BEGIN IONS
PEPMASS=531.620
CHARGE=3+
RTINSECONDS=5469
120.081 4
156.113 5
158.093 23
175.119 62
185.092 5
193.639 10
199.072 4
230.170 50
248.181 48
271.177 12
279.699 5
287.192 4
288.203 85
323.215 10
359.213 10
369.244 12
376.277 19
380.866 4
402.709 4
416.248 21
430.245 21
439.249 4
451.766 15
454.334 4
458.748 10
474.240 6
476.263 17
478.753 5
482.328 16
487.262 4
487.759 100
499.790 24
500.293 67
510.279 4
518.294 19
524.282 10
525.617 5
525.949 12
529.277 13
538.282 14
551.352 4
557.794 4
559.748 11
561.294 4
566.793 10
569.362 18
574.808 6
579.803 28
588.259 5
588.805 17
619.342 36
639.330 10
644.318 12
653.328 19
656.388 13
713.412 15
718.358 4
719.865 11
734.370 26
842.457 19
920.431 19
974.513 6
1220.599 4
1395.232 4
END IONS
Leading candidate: [+229.1629]-RLSSGEDTTELR
How sure: secure
Molecular formula: C62[13C]4H114N19[15N]O25
Calculated monoisotopic mass: 1591.8369 Da
Share of listed intensity explained: 63%
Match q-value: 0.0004
From protein: RNA-binding protein 27 (RBM27, Q9P2N5)
Protein's organism: Homo sapiens
Precursor neutral mass: 1591.838 Da
Order taken from the database: L2-S4, G5-E6
Peak identities: 175.119 y1, 288.203 y2, 518.294 y4, 619.342 y5, 734.370 y6, 920.431 y8, 193.639 b1(2+), 430.245 b6(2+), 974.513 b7, 487.759 b7(2+), 538.282 b8(2+), 588.805 b9(2+), 653.328 b10(2+), 158.093 y1-NH3, 271.177 y2-NH3, 482.328 b2-NH3, 569.362 b3-NH3, 656.388 b4-NH3, 713.412 b5-NH3, 842.457 b6-NH3, 478.753 b7-H2O(2+), 529.277 b8-H2O(2+), 579.803 b9-H2O(2+), 644.318 b10-H2O(2+), 525.617 p-H2O(3+), 525.949 p-NH3(3+), 230.170 intact tag

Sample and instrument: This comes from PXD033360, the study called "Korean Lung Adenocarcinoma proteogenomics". The analysed material came from Homo sapiens. Experimental condition: material: lung tissue; clinical group: never-smoker lung adenocarcinoma without EGFR or ALK alteration; extract: tryptic peptides, high-pH reversed-phase fraction, global proteome; fraction: 22. Proteolytic enzyme: trypsin. Instrument = Q Exactive; fragmentation = HCD.